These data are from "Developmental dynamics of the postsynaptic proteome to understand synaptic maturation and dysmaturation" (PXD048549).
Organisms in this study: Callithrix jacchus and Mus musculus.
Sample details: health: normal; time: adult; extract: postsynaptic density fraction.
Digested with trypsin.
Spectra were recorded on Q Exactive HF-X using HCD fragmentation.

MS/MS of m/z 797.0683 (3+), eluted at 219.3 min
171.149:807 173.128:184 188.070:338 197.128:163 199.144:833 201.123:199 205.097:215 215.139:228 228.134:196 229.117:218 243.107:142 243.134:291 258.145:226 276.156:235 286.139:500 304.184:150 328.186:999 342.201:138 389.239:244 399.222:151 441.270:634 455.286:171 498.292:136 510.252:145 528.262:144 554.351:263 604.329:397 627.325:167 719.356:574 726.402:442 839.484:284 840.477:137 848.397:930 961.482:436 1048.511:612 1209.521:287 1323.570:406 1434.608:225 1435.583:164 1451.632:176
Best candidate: VVEILGDIVQNC[Carboxymethyl]SLEDSQIEK
Probability: 0.99
Calculated monoisotopic mass: 2388.1730 Da; Error: +4.2 ppm; Protein match: Cytochrome b-c1 complex subunit 1, mitochondrial (UQCRC1, F7IEL0); Residues: 143-163; Organism: Callithrix jacchus; Observed mass: 2388.183 Da; Order taken from the database: G6-D7, S17-Q18, E20-K21
Ion assignments: 171.149 = a2; 173.128 = SL-CO internal; 199.144 = b2; 201.123 = SL internal; 215.139 = EI-CO internal; 228.134 = VQ internal; 229.117 = VE internal; 243.107 = QN internal; 243.134 = EI internal; 258.145 = y2-H2O; 276.156 = y2; 286.139 = LGD internal; 328.186 = b3; 342.201 = VEI internal; 389.239 = y3; 399.222 = ILGD internal; 441.270 = b4; 455.286 = VEIL internal; 554.351 = b5; 604.329 = y5; 719.356 = y6; 726.402 = b7; 839.484 = b8; 848.397 = y7; 961.482 = y8; 1048.511 = y9; 1209.521 = y10; 1323.570 = y11; 1434.608 = y12-NH3; 1451.632 = y12